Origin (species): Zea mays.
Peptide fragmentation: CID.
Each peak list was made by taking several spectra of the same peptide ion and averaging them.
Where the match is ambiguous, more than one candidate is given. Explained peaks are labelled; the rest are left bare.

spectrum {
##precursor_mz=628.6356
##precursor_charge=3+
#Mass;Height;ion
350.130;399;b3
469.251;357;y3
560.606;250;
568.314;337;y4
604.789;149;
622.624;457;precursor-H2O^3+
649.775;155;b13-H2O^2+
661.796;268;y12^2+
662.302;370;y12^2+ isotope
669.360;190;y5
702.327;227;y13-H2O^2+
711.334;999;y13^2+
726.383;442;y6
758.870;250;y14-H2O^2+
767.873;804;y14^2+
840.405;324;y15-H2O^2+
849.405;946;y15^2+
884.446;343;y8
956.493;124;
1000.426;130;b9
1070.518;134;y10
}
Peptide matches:
#1 GEYIVDHN(deam)AGTGTVFFR (very high)
Chemical formula: C85H122N22O27; Monoisotopic mass: 1882.8850 Da; Share of listed intensity explained: 93%; Cleavages seen: 10 of 16; Residues the ladder does not order: G1-E2, D6-H7, N8-A9, G10-T11, F15-R17